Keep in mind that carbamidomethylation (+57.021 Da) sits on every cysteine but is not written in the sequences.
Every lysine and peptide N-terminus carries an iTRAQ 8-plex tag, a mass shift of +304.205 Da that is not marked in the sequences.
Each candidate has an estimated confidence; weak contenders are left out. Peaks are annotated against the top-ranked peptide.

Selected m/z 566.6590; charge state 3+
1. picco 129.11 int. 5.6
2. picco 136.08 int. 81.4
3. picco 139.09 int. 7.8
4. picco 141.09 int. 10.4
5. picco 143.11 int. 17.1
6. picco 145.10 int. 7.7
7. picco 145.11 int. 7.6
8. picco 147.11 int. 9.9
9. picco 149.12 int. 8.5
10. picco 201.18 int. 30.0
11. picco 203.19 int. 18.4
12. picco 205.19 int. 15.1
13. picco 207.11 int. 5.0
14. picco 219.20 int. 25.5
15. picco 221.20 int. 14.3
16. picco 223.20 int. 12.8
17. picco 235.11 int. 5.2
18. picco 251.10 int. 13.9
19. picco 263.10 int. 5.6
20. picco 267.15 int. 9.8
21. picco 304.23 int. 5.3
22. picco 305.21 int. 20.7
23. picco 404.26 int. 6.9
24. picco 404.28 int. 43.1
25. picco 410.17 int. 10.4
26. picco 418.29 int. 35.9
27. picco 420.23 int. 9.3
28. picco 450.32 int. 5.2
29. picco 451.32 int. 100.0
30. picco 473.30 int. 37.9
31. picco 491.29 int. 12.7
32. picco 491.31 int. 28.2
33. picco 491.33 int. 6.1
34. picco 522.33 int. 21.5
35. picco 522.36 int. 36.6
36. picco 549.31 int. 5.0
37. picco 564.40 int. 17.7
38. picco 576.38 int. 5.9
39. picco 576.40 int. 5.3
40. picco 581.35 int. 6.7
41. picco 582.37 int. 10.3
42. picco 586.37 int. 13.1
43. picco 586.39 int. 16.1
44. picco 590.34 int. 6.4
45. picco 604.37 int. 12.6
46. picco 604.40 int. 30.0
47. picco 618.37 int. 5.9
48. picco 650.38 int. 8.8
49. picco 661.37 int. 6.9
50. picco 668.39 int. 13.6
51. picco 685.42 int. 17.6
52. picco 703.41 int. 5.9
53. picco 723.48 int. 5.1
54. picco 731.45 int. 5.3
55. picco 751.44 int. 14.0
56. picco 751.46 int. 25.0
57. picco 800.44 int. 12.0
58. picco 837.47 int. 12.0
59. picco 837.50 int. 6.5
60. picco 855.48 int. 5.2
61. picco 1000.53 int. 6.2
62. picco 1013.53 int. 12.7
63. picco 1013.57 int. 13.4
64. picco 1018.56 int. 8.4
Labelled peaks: 451.32 y1; 522.36 y2; 685.42 y3; 800.44 y4; 404.28 b1; 491.31 b2; 604.40 b3; 751.46 b4; 1013.57 b6; 668.39 y3-17; 473.30 b2-18; 576.40 a3; 263.10 int(FD); 410.17 int(FFD); 136.08 immonium Y; 305.21 tag ion
Peptide call: VSIFFDYAK (prob. 99%)
Mods: only the fixed ones | Molecular formula: C68[13C]14H124N16[15N]2O20 | Monoisotopic mass: 1696.9650 Da | Precursor mass error: -5.8 ppm | Matched intensity: 48% | Backbone bonds with an ion: 8 of 8 | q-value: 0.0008 | Organism: Felis catus

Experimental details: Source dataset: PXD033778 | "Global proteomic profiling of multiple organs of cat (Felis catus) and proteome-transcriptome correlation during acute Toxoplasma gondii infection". The sample under study is from Felis catus. Cats were orally infected with Toxoplasma gondii PRU cysts or given PBS, and six organs were harvested on day 7 post-infection. iTRAQ 8-plex proteomics compared infected and control cats in each organ. Sample conditions: time: 7 days post-infection. Peptides were produced with trypsin as the protease. MS used: TripleTOF 5600.